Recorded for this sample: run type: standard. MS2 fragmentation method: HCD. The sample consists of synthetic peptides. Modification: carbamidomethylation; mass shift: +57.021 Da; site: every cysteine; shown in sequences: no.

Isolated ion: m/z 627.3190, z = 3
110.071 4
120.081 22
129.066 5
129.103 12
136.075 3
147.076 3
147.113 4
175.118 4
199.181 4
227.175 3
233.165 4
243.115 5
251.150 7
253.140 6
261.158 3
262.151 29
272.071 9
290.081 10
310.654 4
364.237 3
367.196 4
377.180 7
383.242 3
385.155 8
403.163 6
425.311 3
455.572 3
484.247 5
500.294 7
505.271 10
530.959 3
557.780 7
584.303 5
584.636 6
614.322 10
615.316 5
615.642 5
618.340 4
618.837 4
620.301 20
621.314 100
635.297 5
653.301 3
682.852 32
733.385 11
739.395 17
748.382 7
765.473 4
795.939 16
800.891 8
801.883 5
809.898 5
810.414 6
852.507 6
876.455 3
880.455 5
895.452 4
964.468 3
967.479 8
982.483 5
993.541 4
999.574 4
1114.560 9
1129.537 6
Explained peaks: immonium H 110.071, immonium F 120.081, y1 175.118, int LL-CO 199.181, int LL 227.175, int LF-CO 233.165, int LH 251.150, y4++ 253.140, int LF 261.158, y2 262.151, b2-H2O 272.071, b2 290.081, y5++ 310.654, int LLH 364.237, y6++ 367.196, y3 377.180, b3-H2O 385.155, b3 403.163, y8++ 484.247, y4 505.271, y13+++ 530.959, y9++ 557.780, y14+++ 584.303, y14+++ isotope 584.636, y10++ 614.322, y5 620.301, precursor-H2O+++ 621.314, b5-H2O 635.297, b5 653.301, y11++ 682.852, y6 733.385, y12++ 739.395, b6-H2O 748.382, y13++ 795.939, b13-H2O++ 800.891, b13++ 809.898, y7 880.455, b7-H2O 895.452, y8 967.479, b8-H2O 982.483, y9 1114.560, b9-H2O 1129.537
Assignment: ECLLHLFSFLDKDSR
Match confidence: 0.99
Formula: C84H130N22O25S; Calculated mass: 1878.9298 Da; Precursor mass error: +2.8 ppm; Share of listed intensity explained: 82%; Precursor neutral mass: 1878.935 Da; Residues whose order the peaks leave open: none